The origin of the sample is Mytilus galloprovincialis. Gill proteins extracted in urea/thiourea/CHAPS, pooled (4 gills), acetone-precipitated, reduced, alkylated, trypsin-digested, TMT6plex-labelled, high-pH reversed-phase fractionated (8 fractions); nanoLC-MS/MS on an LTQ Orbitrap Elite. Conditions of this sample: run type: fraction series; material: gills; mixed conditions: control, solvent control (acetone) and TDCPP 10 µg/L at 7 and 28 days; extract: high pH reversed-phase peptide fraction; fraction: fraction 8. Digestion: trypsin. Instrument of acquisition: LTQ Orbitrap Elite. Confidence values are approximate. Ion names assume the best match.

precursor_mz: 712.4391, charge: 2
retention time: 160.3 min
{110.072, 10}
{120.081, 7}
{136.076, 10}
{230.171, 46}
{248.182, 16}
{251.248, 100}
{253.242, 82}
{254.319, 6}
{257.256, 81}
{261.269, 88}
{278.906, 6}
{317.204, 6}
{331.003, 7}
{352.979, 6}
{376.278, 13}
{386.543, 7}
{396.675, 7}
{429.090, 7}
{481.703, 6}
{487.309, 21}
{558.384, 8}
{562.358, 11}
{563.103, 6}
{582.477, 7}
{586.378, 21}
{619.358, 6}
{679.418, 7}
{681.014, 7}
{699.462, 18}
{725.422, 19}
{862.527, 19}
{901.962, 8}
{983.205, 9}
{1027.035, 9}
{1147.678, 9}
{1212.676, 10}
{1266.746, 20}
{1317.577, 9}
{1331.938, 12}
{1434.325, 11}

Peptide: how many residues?
A total of 8 residues.

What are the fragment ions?
136.076 [imm(Y)]; 230.171 [tag ion]; 317.204 [b1]; 376.278 [y1]; 487.309 [b3]; 558.384 [a4]; 562.358 [y2]; 586.378 [b4]; 699.462 [b5]; 725.422 [y3]; 862.527 [b6]

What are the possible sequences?
[+229.1629]-SLGVLYWK[+229.1629] (high)

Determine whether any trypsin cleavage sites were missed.
It has none.

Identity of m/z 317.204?
m/z 317.204: b1, the first residue (S), charge 1+.